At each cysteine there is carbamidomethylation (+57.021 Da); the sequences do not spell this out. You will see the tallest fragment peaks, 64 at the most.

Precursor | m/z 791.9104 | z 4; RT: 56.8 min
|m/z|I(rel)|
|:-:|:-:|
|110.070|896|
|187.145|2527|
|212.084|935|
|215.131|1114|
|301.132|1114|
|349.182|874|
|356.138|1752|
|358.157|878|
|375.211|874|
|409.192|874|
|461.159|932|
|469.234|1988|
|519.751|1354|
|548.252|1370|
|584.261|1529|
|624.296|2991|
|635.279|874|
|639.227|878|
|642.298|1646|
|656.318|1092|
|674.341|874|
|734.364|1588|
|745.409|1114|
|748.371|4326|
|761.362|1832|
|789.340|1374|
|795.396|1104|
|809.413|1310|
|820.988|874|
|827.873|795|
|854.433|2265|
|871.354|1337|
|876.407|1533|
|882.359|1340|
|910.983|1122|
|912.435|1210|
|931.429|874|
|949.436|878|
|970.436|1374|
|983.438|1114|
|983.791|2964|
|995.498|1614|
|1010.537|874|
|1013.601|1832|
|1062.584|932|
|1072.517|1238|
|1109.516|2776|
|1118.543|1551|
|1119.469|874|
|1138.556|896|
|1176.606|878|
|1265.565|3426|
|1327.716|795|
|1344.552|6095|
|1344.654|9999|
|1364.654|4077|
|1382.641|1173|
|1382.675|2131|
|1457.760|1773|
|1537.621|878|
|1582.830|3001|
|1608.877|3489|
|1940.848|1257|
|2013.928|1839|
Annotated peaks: 674.341 [y6], 876.407 [y8], 1118.543 [y10], 624.296 [y11^2+], 1344.654 [y12], 301.132 [b2], 519.751 [b11^2+], 1109.516 [b12], 642.298 [b14^2+], 1382.641 [b15], 748.371 [b16^2+], 854.433 [b18^2+], 910.983 [b19^2+], 1265.565 [b14-H2O], 1364.654 [b15-H2O], 469.234 [int(LPEE)], 584.261 [int(PEELD)], 110.070 [immonium H]
Proposed sequence: HYASHTGGAVGASSVLLVLPEELDSEAVNNK
ID confidence: good
Not ruled out: none close
Modifications: none | Elemental formula: C137H218N38O48 | Calculated monoisotopic mass: 3163.5786 Da | Backbone bonds with an ion: 12 of 30 | Protein match: Serine beta-lactamase-like protein LACTB, mitochondrial (Lactb, Q9EP89) | Location: 485-515 | Precursor neutral mass: 3163.612 Da | Stretches of unproven order: H1-Y2, A3-G11, L17-V18, E22-L23, D24-S25, E26-K31

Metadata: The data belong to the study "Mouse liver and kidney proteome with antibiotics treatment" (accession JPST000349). Species of origin: Mus musculus. Proteins were subjected to digestion with trypsin. Instrument: TripleTOF 5600.